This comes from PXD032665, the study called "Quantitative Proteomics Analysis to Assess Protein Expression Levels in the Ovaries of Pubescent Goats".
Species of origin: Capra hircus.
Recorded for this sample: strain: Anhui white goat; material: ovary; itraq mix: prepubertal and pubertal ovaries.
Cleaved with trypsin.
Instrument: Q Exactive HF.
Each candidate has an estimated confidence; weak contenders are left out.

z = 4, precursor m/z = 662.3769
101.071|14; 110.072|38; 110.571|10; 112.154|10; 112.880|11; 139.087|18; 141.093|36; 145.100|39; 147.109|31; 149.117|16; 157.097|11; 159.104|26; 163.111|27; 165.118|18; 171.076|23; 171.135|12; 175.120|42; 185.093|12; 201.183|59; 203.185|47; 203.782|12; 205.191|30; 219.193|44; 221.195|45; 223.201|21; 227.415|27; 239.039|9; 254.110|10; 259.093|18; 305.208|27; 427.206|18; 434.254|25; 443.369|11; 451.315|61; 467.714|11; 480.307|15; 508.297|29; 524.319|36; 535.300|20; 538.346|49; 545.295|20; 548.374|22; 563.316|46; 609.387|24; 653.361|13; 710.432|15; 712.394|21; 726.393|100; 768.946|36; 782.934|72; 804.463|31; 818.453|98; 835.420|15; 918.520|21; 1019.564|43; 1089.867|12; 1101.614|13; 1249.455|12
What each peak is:
| m/z | ion |
|---|---|
| 434.254 | b1 |
| 451.315 | y1 |
| 535.300 | b2 |
| 538.346 | y2 |
| 545.295 | b7++ |
| 609.387 | y3 |
| 710.432 | y4 |
| 726.393 | b11++ |
| 782.934 | b12++ |
| 818.453 | b5 |
| 918.520 | b15++ |
| 1019.564 | b17++ |
Best hit: [+304.2054]-ETPSVDRPPPALALSTTASK[+304.2054]
P(correct): 99%
Next best: none in contention
Modifications: an iTRAQ 8-plex tag on the N-terminus and an iTRAQ 8-plex tag on K20
Explained intensity: 34%
Bond coverage: 11 of 19
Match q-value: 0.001
Precursor neutral mass: 2645.478 Da
Order not fixed by the main ion series: P3-V5, D6-R7, P8-A11, A13-S15